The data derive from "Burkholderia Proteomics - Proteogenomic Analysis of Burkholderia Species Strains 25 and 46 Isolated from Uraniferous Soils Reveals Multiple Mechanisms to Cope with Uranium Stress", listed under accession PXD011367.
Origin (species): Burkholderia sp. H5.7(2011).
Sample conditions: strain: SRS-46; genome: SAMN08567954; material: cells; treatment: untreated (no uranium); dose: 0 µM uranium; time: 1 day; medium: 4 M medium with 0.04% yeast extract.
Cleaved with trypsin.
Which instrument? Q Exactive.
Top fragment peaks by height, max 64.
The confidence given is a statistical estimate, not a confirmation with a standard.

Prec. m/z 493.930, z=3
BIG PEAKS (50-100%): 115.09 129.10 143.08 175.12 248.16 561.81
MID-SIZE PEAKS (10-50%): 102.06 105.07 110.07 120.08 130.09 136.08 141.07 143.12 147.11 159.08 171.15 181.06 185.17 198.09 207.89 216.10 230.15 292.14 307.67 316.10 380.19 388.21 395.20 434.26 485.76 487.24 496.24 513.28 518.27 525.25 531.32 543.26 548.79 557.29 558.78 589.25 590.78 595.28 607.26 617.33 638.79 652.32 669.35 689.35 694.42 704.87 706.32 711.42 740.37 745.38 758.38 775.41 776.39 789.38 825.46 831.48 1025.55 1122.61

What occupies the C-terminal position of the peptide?
That is lysine (K).

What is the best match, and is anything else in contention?
* AASQPH[Carbamidomethyl]HFLSVTK - 0.90

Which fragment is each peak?
a2 at 115.09, y1-H2O at 129.10, y9++ at 561.81, y2 at 248.16, b2 at 143.08, y1 at 147.11, y1-NH3 at 130.09, y7 at 831.48, y11++ at 669.35, imm(F) at 120.08, imm(H) at 110.07, y8++ at 513.28, y9 at 1122.61, y12++ at 704.87, y10-NH3++ at 617.33, y2-H2O at 230.15, y4 at 434.26, y6 at 694.42, int(PH[Carbamidomethyl]HFL) at 689.35, y8 at 1025.55

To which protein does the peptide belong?
Phospho-2-dehydro-3-deoxyheptonate aldolase (DM43_2556, A0AA88Z5R1, Burkholderia cepacia), residues 203 to 215 (other genes whose proteins hold it: 5).

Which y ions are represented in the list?
y1, y2, y4, y6, y7, y8, y9, y11 and y12.